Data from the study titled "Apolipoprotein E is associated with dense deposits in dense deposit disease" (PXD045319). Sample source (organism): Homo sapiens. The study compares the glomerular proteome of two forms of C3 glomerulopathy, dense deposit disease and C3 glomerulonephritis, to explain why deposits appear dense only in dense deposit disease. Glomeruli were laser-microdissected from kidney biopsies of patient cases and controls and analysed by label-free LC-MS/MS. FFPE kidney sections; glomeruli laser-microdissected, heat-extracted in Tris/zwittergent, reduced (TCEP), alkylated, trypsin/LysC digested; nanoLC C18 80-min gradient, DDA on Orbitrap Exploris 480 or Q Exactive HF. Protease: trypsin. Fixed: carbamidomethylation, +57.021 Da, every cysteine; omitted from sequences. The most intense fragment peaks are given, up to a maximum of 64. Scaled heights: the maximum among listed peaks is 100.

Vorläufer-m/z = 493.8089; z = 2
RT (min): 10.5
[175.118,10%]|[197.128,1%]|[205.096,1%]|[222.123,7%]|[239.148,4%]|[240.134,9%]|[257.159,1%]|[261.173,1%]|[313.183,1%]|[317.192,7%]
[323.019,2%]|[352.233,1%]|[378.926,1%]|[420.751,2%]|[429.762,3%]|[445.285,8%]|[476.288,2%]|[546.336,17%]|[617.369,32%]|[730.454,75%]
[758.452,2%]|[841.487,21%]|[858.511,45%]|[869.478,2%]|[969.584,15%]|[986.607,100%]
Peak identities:
m/z 986.607: prec
m/z 730.454: y7
m/z 858.511: y8
m/z 617.369: y6
m/z 841.487: y8-NH3
m/z 546.336: y5
m/z 175.118: y1
m/z 240.134: b2-NH3
m/z 445.285: y4
m/z 317.192: y3
m/z 239.148: b2-H2O
m/z 429.762: y8²⁺
m/z 420.751: y8-H2O²⁺
m/z 257.159: b2
m/z 352.233: b3-H2O
m/z 313.183: int. QLA
Shortlist:
* KQLATKAAR (near certain)
Modifications: none; Elemental formula: C42H79N15O12; Monoisotopic mass: 985.6033 Da; Precursor mass error: -0.0 ppm; Observed mass: 985.603 Da; Order taken from the database: none